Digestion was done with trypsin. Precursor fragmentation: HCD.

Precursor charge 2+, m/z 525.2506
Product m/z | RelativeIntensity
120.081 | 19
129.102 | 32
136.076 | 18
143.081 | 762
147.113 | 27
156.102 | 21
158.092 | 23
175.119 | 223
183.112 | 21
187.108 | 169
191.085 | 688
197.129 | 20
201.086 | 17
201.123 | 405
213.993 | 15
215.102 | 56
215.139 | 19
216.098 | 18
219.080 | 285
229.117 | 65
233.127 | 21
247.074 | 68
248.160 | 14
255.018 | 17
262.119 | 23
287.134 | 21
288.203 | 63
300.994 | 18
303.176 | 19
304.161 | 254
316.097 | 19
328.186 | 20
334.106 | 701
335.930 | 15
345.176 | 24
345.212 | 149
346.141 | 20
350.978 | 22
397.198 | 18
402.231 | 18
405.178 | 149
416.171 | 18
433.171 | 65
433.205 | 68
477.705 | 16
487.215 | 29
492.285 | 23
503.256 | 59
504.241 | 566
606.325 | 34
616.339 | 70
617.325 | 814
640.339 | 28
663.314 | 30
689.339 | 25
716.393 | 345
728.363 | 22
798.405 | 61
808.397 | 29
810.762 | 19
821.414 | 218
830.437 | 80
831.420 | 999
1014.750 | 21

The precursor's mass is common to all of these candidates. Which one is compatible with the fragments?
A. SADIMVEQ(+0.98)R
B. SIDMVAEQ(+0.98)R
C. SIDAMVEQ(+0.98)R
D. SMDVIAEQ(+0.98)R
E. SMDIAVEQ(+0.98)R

Answer: D

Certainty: confident, 99%
Peak assignments: y1 at 175.119; y2 at 304.161; y3 at 433.205; y4 at 504.241; y5 at 617.325; y6 at 716.393; y7 at 831.420; b2 at 219.080; b3 at 334.106; b4 at 433.171; y1-NH3 at 158.092; y2-NH3 at 287.134; y4-NH3 at 487.215; b3-H2O at 316.097; a2 at 191.085; a4 at 405.178; int. DV-CO at 187.108; int. AE at 201.086; int. DV at 215.102; int. MD at 247.074; int. DVI at 328.186; int. MDV at 346.141